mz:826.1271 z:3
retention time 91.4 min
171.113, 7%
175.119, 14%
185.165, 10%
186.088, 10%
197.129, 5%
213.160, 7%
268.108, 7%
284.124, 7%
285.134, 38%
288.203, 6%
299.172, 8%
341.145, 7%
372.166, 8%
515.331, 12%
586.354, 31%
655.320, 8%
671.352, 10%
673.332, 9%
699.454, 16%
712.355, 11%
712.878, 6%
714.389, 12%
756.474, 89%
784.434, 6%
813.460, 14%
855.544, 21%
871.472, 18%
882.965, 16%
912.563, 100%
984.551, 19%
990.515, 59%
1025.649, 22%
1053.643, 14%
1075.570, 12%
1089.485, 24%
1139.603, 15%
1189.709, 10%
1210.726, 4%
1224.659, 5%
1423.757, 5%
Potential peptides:
  VLLKDELLEPGEGVLSIYYLGR - 90%
Molecular formula: C115H186N26O34
Monoisotopic mass: 2475.3625 Da
Error: -1.2 ppm
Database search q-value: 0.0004
Protein match: MPN domain-containing protein (Mpnd, Q3TV65)
Observed mass: 2475.359 Da
Residues whose order the peaks leave open: V1-L2, L3-E9, P10-V14, Y18-G21
What each peak is:
175.119 y(1)
671.352 y(5)
784.434 y(6)
871.472 y(7)
984.551 y(8)
1423.757 y(13)
213.160 b(2)
185.165 a(2)

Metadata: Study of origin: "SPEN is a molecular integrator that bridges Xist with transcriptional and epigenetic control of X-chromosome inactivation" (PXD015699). In terms of species, the sample is from Mus musculus. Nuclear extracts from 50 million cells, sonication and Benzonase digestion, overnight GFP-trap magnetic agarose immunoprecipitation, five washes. Sample details: material: nuclear extract; extract: GFP-trap immunoprecipitate. The peptides come from proteins digested with trypsin. Peptides were fragmented with HCD and the spectra were recorded on Q Exactive HF-X.